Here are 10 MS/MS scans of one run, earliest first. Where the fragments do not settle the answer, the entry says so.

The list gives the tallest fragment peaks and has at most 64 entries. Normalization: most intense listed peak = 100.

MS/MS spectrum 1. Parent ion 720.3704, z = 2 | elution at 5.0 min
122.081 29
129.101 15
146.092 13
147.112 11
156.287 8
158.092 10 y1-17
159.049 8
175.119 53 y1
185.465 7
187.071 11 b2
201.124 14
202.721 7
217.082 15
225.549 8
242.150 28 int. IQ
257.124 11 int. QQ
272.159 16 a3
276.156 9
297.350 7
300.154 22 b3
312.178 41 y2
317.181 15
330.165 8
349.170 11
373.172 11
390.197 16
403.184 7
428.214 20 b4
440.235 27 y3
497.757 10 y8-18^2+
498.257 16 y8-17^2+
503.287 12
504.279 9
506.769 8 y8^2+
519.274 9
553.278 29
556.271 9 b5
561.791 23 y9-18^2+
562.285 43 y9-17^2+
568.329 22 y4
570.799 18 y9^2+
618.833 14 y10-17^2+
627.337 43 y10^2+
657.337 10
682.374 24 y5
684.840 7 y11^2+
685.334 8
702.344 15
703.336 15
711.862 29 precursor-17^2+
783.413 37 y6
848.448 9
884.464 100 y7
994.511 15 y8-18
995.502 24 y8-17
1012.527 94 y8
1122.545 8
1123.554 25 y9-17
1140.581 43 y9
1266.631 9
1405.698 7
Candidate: ADIQQTTNKQHR - very strong, 99%

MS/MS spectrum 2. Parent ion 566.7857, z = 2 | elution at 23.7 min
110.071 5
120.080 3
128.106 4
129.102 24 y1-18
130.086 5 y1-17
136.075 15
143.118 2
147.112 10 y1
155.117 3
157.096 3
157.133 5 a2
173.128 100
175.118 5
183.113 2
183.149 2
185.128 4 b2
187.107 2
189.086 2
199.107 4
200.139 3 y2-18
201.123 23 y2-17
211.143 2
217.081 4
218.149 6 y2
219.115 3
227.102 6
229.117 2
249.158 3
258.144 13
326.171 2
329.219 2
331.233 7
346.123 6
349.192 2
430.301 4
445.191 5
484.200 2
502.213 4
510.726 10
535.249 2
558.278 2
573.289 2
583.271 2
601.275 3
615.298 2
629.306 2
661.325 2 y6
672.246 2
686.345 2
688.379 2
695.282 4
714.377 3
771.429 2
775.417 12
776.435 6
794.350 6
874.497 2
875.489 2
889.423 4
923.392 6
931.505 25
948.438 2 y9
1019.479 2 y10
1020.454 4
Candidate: IAGTEAADWAK - strong, 90%
Another precursor seems to contribute: TVGVSEEVLAK (2+, m/z 566.32): b3 258.14, y3 331.23, y4 430.30, b6 573.29, y7 775.42, y9 931.51

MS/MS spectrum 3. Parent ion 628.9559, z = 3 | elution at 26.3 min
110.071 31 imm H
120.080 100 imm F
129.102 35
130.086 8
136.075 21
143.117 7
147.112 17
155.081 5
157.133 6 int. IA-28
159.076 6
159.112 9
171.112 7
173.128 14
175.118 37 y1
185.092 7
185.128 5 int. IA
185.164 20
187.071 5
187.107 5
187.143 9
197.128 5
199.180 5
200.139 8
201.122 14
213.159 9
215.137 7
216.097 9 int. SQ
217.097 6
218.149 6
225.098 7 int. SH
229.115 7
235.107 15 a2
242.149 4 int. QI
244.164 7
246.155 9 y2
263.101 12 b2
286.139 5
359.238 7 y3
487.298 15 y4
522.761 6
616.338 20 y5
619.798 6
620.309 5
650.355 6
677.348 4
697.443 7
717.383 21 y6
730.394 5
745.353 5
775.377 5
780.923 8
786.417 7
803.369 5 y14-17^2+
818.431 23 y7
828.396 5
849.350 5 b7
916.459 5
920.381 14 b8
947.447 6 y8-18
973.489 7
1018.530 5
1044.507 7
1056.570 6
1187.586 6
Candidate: FDFSHSQAM[Oxidation]TTEQIAR - very strong, 99%

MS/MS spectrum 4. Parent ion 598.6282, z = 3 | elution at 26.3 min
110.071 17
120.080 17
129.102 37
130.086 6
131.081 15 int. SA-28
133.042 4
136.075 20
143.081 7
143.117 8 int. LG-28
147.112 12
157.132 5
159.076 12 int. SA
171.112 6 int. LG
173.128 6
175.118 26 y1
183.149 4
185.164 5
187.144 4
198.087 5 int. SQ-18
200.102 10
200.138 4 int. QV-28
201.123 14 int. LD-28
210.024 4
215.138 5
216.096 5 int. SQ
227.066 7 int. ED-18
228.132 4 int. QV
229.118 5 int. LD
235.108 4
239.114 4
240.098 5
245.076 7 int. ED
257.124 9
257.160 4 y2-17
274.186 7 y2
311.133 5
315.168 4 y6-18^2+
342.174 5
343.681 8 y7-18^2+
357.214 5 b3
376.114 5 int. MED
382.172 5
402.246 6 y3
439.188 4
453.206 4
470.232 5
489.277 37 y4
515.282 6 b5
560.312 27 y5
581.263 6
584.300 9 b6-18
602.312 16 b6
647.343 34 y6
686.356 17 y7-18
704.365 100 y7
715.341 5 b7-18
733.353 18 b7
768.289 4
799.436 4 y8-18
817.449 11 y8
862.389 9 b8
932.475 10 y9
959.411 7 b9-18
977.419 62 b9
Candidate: KLDSASMEDLGSASQVR - very strong, 99%

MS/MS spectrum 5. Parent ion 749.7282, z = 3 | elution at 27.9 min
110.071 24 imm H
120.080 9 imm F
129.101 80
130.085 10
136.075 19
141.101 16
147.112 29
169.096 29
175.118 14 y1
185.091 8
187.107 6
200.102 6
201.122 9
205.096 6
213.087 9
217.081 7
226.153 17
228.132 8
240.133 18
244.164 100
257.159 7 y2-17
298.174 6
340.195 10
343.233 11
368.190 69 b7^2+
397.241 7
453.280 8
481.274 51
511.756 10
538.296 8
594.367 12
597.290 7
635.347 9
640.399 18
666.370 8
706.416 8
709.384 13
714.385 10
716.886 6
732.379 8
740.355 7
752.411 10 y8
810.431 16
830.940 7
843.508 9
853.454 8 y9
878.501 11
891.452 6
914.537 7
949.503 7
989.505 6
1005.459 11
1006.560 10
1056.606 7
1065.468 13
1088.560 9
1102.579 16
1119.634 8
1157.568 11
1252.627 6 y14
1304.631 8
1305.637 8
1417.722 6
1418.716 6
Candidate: SDKPIGHLFAAGEATGGVHGAVR - weak, 60%; alternatively another sequence or form - weak, 40%

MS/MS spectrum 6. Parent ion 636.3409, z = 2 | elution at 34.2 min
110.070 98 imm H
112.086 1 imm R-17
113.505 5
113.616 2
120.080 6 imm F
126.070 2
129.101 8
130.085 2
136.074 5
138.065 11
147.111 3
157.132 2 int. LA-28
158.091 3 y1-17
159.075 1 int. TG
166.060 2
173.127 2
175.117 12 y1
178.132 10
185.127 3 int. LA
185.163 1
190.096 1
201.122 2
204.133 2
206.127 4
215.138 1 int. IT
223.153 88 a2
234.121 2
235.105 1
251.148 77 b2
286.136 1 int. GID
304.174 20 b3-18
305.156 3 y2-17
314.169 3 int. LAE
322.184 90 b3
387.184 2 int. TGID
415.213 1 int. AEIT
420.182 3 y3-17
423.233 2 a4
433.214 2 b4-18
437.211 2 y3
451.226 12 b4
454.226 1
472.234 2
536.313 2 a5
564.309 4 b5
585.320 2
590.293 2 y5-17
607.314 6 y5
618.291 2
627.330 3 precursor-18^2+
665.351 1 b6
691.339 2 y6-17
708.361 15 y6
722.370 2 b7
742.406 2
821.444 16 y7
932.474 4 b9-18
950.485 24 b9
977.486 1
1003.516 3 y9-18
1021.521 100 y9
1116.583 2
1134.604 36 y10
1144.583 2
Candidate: HLAEITGIDFR - very strong, 99%

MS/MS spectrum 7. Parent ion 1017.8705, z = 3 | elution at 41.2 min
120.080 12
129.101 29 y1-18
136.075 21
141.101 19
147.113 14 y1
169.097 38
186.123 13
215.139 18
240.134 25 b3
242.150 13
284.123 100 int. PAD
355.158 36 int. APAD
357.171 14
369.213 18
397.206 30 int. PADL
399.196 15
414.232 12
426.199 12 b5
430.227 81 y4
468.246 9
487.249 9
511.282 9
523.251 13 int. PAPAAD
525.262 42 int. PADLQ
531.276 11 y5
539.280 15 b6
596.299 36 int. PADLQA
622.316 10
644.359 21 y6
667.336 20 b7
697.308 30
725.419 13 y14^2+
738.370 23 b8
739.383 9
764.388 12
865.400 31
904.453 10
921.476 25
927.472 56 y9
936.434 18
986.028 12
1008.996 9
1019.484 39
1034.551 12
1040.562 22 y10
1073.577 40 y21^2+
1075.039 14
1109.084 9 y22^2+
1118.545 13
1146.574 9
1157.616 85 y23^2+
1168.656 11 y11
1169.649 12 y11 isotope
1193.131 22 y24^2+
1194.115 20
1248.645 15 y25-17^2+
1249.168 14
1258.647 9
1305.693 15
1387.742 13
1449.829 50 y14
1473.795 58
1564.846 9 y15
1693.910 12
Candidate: AAPADLQAPAPAADVQDPALKLPADLTPADK - very strong, 99%

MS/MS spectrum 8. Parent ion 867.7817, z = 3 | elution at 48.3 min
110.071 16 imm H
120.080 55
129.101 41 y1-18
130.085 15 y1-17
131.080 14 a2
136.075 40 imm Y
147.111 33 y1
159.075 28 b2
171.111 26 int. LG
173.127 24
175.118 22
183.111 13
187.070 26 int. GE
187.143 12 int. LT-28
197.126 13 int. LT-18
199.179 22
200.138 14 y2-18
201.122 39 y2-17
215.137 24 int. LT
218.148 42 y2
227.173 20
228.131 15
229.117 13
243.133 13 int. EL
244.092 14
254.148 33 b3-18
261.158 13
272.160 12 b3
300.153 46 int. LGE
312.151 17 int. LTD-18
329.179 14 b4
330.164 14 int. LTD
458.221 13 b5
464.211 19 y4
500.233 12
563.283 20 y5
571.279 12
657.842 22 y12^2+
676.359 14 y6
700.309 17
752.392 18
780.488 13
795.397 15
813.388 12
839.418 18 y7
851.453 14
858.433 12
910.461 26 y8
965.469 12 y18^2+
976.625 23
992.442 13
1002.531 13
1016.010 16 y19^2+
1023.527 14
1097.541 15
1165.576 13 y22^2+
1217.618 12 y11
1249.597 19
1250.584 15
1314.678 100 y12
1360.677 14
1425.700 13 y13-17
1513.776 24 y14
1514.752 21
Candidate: ASLGELTDTTVAQPGHIAYIVMDAK - very strong, 99%

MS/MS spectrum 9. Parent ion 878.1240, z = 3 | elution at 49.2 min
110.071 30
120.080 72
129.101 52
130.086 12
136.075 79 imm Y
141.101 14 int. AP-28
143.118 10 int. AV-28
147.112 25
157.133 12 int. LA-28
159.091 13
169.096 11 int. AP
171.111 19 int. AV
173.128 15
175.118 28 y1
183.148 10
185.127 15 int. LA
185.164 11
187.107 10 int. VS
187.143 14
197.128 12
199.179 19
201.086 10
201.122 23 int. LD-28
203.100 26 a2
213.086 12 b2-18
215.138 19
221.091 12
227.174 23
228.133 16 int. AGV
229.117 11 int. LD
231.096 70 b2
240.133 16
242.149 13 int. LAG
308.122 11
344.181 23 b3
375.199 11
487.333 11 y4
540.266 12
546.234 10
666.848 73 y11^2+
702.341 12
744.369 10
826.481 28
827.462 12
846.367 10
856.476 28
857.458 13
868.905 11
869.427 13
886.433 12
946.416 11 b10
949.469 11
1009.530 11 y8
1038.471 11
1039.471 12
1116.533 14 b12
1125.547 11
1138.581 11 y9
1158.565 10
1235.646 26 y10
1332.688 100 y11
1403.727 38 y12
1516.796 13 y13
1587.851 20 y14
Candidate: TELAGVSGC[Carbamidomethyl]AVAIAPPEMYLDLAKR - very strong, 99%

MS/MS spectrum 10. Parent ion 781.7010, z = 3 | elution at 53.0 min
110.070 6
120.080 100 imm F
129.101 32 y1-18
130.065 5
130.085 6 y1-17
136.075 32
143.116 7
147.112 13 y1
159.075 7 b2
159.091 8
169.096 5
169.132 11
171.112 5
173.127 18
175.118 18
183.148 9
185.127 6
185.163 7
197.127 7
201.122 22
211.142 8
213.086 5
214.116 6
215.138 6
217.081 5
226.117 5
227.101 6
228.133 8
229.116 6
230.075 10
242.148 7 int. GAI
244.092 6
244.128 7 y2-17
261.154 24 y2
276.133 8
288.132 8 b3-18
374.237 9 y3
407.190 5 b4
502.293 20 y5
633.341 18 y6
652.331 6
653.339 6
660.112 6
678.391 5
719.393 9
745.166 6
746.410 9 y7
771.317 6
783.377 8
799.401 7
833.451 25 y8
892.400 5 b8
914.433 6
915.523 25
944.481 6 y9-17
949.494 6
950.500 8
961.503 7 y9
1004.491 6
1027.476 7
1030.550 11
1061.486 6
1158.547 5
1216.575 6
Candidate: ASFTDEQLNDNFQSLMGAINK - very strong, 99%

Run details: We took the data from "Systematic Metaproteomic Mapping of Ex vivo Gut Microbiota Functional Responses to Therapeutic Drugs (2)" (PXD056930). Sample conditions: organism: human gut metagenome; material: feces (ex vivo cultured gut microbiota). Proteolysis was carried out with trypsin. These are HCD spectra acquired on Orbitrap Exploris 480.